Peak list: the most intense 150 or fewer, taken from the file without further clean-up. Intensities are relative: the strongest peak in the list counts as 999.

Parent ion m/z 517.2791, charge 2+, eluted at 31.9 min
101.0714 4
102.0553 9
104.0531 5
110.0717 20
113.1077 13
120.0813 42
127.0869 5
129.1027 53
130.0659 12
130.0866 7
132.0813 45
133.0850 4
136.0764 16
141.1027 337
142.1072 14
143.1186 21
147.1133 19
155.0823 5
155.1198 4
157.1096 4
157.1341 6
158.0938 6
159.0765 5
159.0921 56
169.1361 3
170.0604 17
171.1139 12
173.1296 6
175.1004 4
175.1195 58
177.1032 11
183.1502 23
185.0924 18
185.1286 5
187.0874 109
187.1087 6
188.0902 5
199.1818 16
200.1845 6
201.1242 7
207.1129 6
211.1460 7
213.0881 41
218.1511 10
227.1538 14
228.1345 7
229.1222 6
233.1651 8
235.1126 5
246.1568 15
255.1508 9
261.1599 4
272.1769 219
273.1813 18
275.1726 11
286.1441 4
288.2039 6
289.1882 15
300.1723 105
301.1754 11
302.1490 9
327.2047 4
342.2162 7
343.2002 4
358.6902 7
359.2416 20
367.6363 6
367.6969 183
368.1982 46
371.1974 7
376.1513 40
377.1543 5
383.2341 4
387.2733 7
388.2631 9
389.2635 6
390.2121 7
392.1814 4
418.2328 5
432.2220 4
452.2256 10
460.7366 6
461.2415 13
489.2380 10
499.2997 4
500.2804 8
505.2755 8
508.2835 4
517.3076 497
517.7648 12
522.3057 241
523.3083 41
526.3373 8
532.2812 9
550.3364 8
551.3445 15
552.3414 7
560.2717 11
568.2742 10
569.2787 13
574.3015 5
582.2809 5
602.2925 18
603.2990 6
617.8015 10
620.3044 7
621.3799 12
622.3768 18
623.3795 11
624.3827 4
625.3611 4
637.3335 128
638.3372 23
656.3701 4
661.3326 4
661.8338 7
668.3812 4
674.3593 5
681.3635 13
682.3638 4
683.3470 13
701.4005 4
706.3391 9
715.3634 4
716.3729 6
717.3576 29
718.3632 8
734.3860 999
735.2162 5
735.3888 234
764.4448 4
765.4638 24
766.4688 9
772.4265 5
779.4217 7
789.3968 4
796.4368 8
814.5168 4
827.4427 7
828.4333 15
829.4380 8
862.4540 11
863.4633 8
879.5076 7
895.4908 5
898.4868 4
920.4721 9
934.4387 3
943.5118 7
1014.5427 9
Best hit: LWPDYLAR
P(correct): 99%
PTMs: none
Calculated mass: 1032.5393 Da
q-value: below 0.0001
Observed mass: 1032.544 Da
Stretches of unproven order: none
Fragment matches:
* 175.12 = y1
* 246.16 = y2
* 359.24 = y3
* 522.31 = y4
* 637.33 = y5
* 734.39 = y6
* 367.70 = y6^2
* 920.47 = y7
* 460.74 = y7^2
* 300.17 = b2
* 157.11 = y1-18
* 158.09 = y1-17
* 342.22 = y3-17
* 505.28 = y4-17
* 620.30 = y5-17
* 716.37 = y6-18
* 717.36 = y6-17
* 358.69 = y6-18^2
* 452.23 = y7-17^2
* 272.18 = a2
* 157.13 = internal LA-28
* 185.09 = internal PD-28
* 185.13 = internal LA
* 213.09 = internal PD
* 376.15 = internal PDY
* 392.18 = internal DYL
* 489.24 = internal PDYL
* 560.27 = internal PDYLA
* 136.08 = imm Y
* 159.09 = imm W
* 273.18 = a2 M+1
* 301.18 = b2 M+1
* 368.20 = y6^2 M+1
* 377.15 = internal PDY M+1
* 523.31 = y4 M+1
* 638.34 = y5 M+1
* 718.36 = y6-17 M+1
* 735.39 = y6 M+1

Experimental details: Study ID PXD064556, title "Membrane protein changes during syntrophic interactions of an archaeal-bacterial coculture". Species listed for the study: Nitratidesulfovibrio vulgaris str. Hildenborough and Methanococcus maripaludis S2. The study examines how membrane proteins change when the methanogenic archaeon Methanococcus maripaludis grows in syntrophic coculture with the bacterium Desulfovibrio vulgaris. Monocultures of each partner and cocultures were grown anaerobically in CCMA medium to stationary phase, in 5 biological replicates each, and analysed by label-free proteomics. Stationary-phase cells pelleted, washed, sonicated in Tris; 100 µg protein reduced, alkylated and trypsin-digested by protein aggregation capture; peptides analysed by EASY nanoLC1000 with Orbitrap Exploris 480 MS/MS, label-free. Recorded for this sample: material: whole cells; medium: CCMA medium, anaerobic, 37 °C; time: stationary phase. Peptides were produced with trypsin as the protease. The instrument in this experiment was Orbitrap Exploris 480; ions were fragmented by HCD.